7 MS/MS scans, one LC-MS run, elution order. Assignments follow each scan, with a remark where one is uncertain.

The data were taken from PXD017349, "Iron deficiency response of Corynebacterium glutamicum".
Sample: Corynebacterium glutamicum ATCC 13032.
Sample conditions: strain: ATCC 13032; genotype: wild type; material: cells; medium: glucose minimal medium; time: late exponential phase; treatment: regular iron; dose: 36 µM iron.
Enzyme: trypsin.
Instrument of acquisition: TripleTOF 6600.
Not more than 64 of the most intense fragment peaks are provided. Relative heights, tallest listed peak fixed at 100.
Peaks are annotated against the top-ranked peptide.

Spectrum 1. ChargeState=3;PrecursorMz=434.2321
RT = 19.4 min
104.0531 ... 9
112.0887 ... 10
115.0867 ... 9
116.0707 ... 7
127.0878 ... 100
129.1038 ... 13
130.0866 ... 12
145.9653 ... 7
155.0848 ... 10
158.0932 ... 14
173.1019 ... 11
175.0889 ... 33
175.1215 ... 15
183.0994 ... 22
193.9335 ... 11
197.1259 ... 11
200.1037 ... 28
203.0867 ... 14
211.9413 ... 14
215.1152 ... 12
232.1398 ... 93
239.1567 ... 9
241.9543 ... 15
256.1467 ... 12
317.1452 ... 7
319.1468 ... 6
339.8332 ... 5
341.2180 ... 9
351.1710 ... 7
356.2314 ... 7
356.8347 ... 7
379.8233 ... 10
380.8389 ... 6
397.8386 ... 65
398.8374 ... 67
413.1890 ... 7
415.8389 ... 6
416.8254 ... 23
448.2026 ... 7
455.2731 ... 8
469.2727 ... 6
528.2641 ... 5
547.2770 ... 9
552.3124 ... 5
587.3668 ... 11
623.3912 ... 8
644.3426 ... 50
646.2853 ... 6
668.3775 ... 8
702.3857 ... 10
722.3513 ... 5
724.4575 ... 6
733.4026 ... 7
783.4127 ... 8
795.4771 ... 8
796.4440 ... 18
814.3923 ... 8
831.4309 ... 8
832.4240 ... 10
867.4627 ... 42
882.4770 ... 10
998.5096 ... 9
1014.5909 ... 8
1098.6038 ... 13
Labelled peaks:
y1 +R 175.12
y2 +G 232.14
y5 +VTD 547.28
y6 +P 644.34
y10 1098.60
b2 +AM 203.09
y1-NH3 158.09
y2-NH3 215.12
y7-NH3 783.41
y8-NH3 882.48
a2 175.09
int(AQVR) 455.27
M immonium 104.05
R-NH3 immonium 112.09
Likeliest peptide: AMAQVRPVTDGR
P(correct): 0.90
Lower-ranked matches: n/a
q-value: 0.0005 | Precursor neutral mass: 1299.674 Da

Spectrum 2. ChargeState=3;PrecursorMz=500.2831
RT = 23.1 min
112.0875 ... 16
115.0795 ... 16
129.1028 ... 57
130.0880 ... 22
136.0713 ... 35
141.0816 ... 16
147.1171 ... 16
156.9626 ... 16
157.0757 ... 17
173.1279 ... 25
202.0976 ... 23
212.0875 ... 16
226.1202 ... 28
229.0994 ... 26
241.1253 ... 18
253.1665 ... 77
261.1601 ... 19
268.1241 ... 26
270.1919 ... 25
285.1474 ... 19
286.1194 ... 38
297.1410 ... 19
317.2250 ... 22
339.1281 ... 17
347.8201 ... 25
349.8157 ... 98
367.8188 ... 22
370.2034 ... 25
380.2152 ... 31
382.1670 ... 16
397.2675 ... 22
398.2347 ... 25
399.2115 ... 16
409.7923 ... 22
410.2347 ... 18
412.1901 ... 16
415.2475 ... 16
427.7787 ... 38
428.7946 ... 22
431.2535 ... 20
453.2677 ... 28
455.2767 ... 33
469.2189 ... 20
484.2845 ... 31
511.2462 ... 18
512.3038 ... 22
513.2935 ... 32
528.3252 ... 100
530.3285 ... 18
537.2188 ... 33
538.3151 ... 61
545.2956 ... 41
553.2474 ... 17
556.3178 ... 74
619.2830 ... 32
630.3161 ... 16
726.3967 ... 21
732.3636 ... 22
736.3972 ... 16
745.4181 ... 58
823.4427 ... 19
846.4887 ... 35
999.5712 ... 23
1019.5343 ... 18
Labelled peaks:
y4 431.25
y5 +N 545.30
y7 +SL 745.42
b2 +IR 270.19
b4 +QG 455.28
b5 +T 556.32
y1-H2O 129.10
y1-NH3 130.09
b2-NH3 253.17
b5-H2O 538.32
b7-H2O 736.40
b8-H2O 823.44
a5 528.33
R-NH3 immonium 112.09
Likeliest peptide: IRQGTPTSLNNGIK
P(correct): 0.90
Lower-ranked matches: n/a
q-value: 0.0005 | Precursor neutral mass: 1497.827 Da

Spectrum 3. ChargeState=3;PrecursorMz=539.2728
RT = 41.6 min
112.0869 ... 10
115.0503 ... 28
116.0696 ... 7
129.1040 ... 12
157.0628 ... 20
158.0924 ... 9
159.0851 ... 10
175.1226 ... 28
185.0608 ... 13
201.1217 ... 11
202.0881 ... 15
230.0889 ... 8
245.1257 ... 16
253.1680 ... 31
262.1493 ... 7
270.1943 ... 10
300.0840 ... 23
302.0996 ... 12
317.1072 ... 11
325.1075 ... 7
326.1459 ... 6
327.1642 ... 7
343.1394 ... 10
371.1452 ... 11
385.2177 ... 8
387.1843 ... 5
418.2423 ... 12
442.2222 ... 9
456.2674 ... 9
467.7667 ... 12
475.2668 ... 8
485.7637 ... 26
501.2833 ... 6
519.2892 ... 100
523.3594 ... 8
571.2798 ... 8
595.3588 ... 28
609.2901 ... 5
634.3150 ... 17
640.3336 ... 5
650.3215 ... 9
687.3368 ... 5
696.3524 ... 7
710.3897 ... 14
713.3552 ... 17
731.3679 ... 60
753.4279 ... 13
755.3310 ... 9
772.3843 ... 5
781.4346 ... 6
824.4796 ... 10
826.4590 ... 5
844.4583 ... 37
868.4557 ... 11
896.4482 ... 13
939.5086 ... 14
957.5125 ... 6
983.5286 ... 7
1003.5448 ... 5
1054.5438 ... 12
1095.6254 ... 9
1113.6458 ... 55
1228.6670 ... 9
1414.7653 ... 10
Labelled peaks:
y2 +SR 262.15
y4 +GV 418.24
y5 +T 519.29
y6 +D 634.32
y7 +P 731.37
y8 +L 844.46
y10 +LR 1113.65
y11 +D 1228.67
b3 +SND 317.11
y1-NH3 158.09
y2-NH3 245.13
y5-H2O 501.28
y7-H2O 713.36
y9-NH3 983.53
y10-H2O 1095.63
b3-NH3 300.08
b7-NH3 755.33
int(LR) 270.19
int(DAD) 302.10
int(DLR) 385.22
R-NH3 immonium 112.09
Likeliest peptide: SNDADLRLPDTGVSR
P(correct): 0.99
Lower-ranked matches: n/a
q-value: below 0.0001 | Precursor neutral mass: 1614.797 Da

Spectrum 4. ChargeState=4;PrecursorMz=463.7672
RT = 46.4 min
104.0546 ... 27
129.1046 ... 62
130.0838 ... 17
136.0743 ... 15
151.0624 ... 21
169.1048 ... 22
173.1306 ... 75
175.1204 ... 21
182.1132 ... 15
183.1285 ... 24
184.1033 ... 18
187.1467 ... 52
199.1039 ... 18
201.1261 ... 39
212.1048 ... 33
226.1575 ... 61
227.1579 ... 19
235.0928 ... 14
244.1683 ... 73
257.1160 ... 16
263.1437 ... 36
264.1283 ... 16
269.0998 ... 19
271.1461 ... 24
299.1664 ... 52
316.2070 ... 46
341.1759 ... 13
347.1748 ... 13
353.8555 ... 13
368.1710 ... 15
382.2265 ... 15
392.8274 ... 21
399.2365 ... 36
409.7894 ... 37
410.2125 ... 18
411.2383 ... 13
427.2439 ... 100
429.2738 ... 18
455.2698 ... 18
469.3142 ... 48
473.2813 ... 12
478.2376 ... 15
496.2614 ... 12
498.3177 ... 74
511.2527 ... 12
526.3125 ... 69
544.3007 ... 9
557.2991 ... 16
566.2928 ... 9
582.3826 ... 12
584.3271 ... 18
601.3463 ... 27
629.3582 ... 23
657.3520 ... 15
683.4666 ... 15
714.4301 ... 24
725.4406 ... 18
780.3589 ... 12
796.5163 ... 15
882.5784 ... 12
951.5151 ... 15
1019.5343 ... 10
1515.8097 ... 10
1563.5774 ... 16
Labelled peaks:
y2 +PK 244.17
y4 +PK 469.31
y7 +LTL 796.52
y11+++ 399.24
b4 427.24
b5 +V 526.31
b6 +M 657.35
y1-NH3 130.08
y2-H2O 226.16
b4-NH3 410.21
a5 498.32
a6 629.36
M immonium 104.05
Likeliest peptide: RAAQVMTPNSLTLPKPK
P(correct): 0.90
Lower-ranked matches: n/a
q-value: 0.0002 | Precursor neutral mass: 1851.040 Da

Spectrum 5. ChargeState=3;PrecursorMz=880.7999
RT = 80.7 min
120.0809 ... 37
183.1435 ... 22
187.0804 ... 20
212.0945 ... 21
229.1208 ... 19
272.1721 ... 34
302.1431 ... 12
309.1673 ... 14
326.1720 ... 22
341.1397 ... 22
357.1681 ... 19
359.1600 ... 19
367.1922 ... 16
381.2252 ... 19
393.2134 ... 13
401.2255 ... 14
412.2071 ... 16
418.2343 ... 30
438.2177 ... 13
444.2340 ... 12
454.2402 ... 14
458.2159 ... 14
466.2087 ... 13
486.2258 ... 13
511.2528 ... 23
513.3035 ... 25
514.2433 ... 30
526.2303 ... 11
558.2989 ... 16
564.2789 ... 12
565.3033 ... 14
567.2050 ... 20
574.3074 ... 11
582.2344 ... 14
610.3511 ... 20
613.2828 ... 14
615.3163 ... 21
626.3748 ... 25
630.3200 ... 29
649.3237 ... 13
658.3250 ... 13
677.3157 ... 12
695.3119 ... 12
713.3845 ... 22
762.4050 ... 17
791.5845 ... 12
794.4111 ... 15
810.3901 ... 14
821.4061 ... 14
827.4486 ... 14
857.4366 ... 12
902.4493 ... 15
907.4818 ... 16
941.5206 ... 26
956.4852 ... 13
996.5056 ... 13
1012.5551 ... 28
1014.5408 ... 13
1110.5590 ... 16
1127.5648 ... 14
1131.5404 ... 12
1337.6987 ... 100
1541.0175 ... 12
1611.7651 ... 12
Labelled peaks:
y2 +PR 272.17
y8 941.52
y9 +A 1012.56
y10 +D 1127.56
y12 +PI 1337.70
y10-NH3 1110.56
b7-H2O 658.33
int(PID) 326.17
int(PIDAN) 511.25
F immonium 120.08
Likeliest peptide: FADGSVVVSTLQVPIDANNSLIQPR
P(correct): 0.60
Lower-ranked matches: n/a
Precursor neutral mass: 2639.378 Da

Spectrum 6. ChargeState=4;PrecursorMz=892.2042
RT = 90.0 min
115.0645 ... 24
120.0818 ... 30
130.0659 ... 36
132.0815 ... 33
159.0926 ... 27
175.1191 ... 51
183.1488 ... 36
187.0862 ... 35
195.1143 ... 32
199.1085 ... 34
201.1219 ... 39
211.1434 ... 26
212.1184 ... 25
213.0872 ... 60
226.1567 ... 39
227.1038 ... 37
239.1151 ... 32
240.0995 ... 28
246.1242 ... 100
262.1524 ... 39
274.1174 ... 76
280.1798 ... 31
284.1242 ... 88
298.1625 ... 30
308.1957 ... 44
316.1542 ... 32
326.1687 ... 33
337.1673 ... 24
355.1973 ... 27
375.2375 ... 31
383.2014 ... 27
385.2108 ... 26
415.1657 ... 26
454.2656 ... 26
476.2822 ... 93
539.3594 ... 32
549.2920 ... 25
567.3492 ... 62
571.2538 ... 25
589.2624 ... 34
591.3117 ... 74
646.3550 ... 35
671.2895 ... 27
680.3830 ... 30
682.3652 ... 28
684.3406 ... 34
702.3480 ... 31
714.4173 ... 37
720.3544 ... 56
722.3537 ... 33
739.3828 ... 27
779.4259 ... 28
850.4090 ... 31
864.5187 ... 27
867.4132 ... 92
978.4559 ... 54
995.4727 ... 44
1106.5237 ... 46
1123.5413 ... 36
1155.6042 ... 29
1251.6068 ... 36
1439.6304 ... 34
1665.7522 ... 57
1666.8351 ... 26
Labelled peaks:
y1 +R 175.12
y2 +S 262.15
y3 +I 375.24
y4 +T 476.28
y5 +D 591.31
y6 +E 720.35
y7 +F 867.41
y8 +Q 995.47
y9 +Q 1123.54
y10 +Q 1251.61
y14 1665.75
b2 +SW 274.12
b5 +TVD 589.26
b6 +I 702.35
b10 1155.60
y8-NH3 978.46
y9-NH3 1106.52
b5-H2O 571.25
b6-H2O 684.34
a2 246.12
int(IP-CO) 183.15
int(PP) 195.11
int(PE-CO) 199.11
int(TV) 201.12
int(IP) 211.14
int(PD) 213.09
int(PK) 226.16
int(PE) 227.10
int(PEG) 284.12
int(LPP) 308.20
int(DIP) 326.17
int(PKE) 355.20
int(PEGM) 415.17
int(DIPK) 454.27
int(PKEVL) 567.35
F immonium 120.08
W immonium 159.09
Likeliest peptide: SWTVDIPKEVLPDLPPLPEGMQQQFEDTISR
P(correct): 0.99
Lower-ranked matches: n/a
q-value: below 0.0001 | Precursor neutral mass: 3564.788 Da

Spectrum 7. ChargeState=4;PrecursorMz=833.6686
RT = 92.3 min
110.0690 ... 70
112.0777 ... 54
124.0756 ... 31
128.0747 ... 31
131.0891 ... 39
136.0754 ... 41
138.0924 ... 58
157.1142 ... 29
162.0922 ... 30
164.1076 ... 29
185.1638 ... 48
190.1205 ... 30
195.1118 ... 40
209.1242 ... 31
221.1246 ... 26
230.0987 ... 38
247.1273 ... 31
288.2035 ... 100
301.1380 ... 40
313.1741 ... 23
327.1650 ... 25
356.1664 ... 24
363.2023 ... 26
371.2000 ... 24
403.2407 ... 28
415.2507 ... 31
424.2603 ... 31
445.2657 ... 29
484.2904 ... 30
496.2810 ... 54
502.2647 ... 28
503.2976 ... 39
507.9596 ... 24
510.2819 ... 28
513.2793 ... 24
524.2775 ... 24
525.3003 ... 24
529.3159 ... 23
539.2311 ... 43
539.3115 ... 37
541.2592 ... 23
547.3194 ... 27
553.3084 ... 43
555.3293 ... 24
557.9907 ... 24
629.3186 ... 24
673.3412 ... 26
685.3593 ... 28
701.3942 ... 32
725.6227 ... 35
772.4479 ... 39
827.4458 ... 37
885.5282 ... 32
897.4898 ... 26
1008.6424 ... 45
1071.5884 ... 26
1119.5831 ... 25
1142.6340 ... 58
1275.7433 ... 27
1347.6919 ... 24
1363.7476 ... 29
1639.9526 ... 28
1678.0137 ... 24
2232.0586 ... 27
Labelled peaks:
y2 +IR 288.20
y6 701.39
y9 +WLA 1071.59
y10 +A 1142.63
a2 185.16
Likeliest peptide: VINDALGPDGNVAVTASEEEAHAWLAALNDIR
P(correct): 0.60
Lower-ranked matches: n/a
Precursor neutral mass: 3330.645 Da